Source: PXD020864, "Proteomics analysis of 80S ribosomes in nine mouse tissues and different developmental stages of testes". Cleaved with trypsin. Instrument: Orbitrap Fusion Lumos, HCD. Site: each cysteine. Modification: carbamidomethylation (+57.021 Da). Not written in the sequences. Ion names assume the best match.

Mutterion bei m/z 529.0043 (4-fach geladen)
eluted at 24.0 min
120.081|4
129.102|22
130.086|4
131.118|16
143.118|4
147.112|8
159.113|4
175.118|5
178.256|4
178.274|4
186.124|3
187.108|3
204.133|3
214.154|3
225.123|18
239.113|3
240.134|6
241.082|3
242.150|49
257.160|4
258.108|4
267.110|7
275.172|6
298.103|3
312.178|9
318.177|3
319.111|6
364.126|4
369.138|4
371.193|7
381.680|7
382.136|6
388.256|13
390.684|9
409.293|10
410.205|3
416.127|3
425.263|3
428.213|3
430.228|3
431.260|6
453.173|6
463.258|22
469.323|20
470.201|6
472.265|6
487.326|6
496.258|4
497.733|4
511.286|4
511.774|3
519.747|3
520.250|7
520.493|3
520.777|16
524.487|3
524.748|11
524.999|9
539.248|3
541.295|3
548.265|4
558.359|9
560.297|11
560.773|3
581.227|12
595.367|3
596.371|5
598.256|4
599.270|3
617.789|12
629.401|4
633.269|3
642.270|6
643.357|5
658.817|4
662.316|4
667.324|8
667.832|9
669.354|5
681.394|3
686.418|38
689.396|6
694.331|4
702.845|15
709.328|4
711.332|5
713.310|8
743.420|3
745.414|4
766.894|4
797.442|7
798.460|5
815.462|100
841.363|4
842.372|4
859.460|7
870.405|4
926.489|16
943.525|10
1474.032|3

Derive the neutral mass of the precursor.
Subtract 1.00728 from the m/z and multiply the result by 4: 2111.988 Da.

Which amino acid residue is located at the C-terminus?
Residue: lysine (K).

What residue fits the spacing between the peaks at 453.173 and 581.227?
Taking the difference yields 128.054, in agreement with glutamine (Q), residue mass 128.059.

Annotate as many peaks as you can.
129.102 y1-H2O+
130.086 y1-NH3+
147.112 y1+
186.124 y2-H2O+
187.108 y2-NH3+
204.133 y2+
239.113 a2+
267.110 b2+
318.177 y3+
364.126 b3-H2O+
381.680 b7-H2O++
382.136 b3+
390.684 b7++
430.228 y8++
431.260 y4+
453.173 b4+
497.733 b9++
524.748 precursor-NH3++++
524.999 precursor-NH3++++ iso1
560.297 y5+
581.227 b5+
599.270 b16+++
617.789 y11++
658.817 y12-NH3++
667.324 y12++
667.832 y12++ iso1
694.331 y13-NH3++
702.845 y13++
709.328 b6+
713.310 b13++
745.414 y7+
766.894 y14++
859.460 y8+

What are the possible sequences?
HEDAQKAVDEMNGKELNGK [almost certain, 99%]
Likely interfering peptide: IQEGAAVLQK [z=2] - b2+ 242.150, y2+ 275.172, b3+ 371.193, y3+ 388.256, b4+ 428.213, y4+ 487.326, y5+ 558.359, y6+ 629.401, b7+ 669.354, y7+ 686.418, y8+ 815.462, y9+ 943.525